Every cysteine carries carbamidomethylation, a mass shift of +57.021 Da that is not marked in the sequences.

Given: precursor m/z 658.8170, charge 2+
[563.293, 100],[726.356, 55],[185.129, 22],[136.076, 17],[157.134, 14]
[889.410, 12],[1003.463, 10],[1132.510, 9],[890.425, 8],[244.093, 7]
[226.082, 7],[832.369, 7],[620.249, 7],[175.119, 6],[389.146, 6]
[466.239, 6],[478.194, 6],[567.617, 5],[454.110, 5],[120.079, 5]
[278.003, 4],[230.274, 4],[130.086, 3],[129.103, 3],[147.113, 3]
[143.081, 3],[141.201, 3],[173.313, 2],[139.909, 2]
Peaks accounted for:
imm. Y	136.076
a2+	157.134
y1+	175.119
b2+	185.129
internal-EN-H2O	226.082
internal-EN	244.093
y3+	466.239
internal-AENY	478.194
y4+	563.293
y5+	726.356
y6+	889.410
y7+	1003.463
y8+	1132.510
Possible sequences:
1) LAENYYPYQR (prob. 99%)
Modified residues: none | Formula: C61H85N15O18 | Theoretical neutral mass: 1315.6197 Da | Error: -0.2 ppm | Intensity explained: 80% | Source protein: Ring-infected erythrocyte surface antigen (PF3D7_0102200, Q8I0U6) | Position in protein: 546-555 | Residues the ladder does not order: L1-A2, Y8-Q9

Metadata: The sample was sourced from Plasmodium falciparum 3D7. The digesting enzyme was trypsin. Source instrument: Q Exactive.